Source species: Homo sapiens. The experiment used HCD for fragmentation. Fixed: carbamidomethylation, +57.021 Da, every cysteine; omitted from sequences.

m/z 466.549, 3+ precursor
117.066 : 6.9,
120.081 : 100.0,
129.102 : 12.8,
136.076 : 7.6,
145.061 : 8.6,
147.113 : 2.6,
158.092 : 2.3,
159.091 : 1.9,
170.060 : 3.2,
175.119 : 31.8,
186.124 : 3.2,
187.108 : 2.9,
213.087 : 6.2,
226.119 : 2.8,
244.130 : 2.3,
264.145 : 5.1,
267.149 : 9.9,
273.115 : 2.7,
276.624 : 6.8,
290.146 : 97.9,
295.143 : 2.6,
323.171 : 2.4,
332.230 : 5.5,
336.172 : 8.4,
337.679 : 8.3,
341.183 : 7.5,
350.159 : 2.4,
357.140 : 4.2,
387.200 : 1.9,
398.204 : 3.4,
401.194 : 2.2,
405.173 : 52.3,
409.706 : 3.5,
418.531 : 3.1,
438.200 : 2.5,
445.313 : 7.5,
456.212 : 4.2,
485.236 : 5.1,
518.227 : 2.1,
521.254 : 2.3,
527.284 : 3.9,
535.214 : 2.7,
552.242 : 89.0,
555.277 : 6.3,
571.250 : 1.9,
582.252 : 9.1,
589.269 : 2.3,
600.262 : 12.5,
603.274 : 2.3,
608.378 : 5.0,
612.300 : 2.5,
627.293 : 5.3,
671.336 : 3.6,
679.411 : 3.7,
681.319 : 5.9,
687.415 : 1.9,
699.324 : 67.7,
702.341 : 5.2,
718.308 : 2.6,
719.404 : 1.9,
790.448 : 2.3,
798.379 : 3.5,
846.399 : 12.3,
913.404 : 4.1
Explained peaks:
mz,ion
120.081,Imm-F
290.146,y2+
552.242,y4+
699.324,b7+
405.173,y3+
175.119,y1+
600.262,b6+
846.399,b8+
267.149,internal-FF-CO
582.252,b6-H2O+
145.061,b2+
341.183,internal-PDK
117.066,a2+
276.624,y4++
555.277,internal-PDKDV
213.087,internal-PD
681.319,b7-H2O+
627.293,y10++
702.341,internal-PDKDVF
485.236,b5+
456.212,internal-PDKD
357.140,b4+
913.404,y7+
671.336,a7+
798.379,y6+
398.204,internal-GPDK
418.531,y10+++
535.214,y4-NH3+
295.143,internal-FF
350.159,y5++
244.130,internal-DK
158.092,y1-NH3+
521.254,y8++
Candidates:
* SGPDKDVFFDDR	0.99
Theoretical neutral mass: 1396.6259 Da; Explained intensity: 83%; Cleavages seen: 9 of 11; Source protein: FAD-dependent oxidoreductase domain-containing protein 2 (FOXRED2, Q8IWF2); Position in protein: 504-515; Measured neutral mass: 1396.625 Da; Residues whose order the peaks leave open: S1-G2, P3-D4